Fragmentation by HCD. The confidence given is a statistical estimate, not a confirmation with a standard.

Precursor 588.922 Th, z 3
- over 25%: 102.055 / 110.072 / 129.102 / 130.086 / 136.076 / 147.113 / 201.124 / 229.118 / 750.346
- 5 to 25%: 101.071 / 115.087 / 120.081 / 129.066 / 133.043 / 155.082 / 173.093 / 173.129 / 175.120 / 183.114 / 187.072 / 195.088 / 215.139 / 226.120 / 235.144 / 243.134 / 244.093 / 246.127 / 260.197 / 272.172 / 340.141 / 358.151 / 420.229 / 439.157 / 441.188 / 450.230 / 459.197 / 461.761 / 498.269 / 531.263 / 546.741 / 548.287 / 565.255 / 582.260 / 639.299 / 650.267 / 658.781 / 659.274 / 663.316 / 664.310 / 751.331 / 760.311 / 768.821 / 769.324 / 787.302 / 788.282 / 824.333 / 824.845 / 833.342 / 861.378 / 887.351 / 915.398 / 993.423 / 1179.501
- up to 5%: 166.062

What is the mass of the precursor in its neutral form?
It comes to 1763.744 Da, via (m/z − 1.00728) × 3.

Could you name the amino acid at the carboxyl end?
Lysine (K).

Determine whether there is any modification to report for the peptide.
Yes. Modification entry: carbamidomethylation on C13.

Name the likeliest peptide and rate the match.
VEGYHGEDQSDQC[+57.0215]LK (prob. 0.99)

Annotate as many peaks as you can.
{"147.113": "y1", "260.197": "y2", "420.229": "y3", "548.287": "y4", "663.316": "y5", "750.346": "y6", "993.423": "y8", "1179.501": "y10", "658.781": "y11(2+)", "768.821": "y13(2+)", "833.342": "y14(2+)", "229.118": "b2", "887.351": "b8", "129.102": "y1-18", "130.086": "y1-17", "531.263": "y4-17", "861.378": "y7-17", "650.267": "y11-17(2+)", "760.311": "y13-17(2+)", "824.333": "y14-18(2+)", "824.845": "y14-17(2+)", "201.124": "a2", "187.072": "internal-EG", "195.088": "internal-HG", "244.093": "internal-DQ", "358.151": "internal-GYH", "439.157": "internal-HGED", "101.071": "immonium Q", "102.055": "immonium E", "110.072": "immonium H", "133.043": "immonium C(cam)", "136.076": "immonium Y", "769.324": "y13(2+) 13C"}